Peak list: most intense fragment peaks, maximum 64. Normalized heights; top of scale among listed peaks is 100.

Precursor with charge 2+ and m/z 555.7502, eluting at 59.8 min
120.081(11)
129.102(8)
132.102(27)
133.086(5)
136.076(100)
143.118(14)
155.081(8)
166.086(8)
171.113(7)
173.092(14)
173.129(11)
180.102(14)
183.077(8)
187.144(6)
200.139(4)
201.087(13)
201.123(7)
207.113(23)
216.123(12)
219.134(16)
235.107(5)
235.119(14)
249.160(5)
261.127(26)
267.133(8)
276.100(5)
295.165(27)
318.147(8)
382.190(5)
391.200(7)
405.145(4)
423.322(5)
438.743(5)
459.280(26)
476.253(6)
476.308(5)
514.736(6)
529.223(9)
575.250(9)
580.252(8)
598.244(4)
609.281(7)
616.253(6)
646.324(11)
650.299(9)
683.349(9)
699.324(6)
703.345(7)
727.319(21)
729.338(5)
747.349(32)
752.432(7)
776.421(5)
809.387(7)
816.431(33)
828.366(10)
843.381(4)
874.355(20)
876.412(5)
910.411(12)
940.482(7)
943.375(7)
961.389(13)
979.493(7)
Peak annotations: 136.076 = imm Y | 747.349 = y6 | 132.102 = y1 | 207.113 = int(AY-CO) | 727.319 = b6-H2O | 874.355 = b7-H2O | 219.134 = y2 | 235.119 = int(PH) | 173.092 = a2 | 201.087 = b2 | 961.389 = b8-H2O | 910.411 = y7 | 120.081 = imm F | 828.366 = b7-CH4SO | 529.223 = int(PHFM[Oxidation]) | 683.349 = y6-CH4SO | 650.299 = y5 | 580.252 = b5-H2O | 183.077 = b2-H2O | 201.123 = y2-H2O | 616.253 = int(PHFM[Oxidation]S) | 235.107 = int(AY) | 729.338 = y6-H2O | 382.190 = int(PHF)
Top hit: EAYPHFM[Oxidation]SI
ID confidence: high, 99%
Modified residues: oxidation on M7; Formula: C51H71N11O15S; Monoisotopic mass: 1109.4852 Da; Cleavages seen: 5 of 8; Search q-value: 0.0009; Protein match: Disheveled-associated activator of morphogenesis 1 (DAAM1, Q9Y4D1); Location: 375-383; Species: Homo sapiens
Apparently also in the isolation window: GLM[Oxidation]QEKIYI/2 at m/z 555.80, with 171.113 = b2 | 295.165 = y2 | 318.147 = b3 | 575.250 = b5 | 703.345 = b6 | 816.431 = b7 | 940.482 = y7 | 979.493 = b8

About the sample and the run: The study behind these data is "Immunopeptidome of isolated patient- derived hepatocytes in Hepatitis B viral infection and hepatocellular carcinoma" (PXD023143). The sample is from Homo sapiens. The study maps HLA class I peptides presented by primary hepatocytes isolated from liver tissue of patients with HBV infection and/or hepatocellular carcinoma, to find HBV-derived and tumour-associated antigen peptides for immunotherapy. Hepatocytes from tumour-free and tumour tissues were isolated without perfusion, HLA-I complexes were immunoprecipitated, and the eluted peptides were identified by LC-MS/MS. Recorded for this sample: extract: HLA-I bound peptides (immunoprecipitation). The workflow contained no protease digestion step. The measurements used Orbitrap Fusion Lumos as the mass spectrometer and HCD for fragmentation.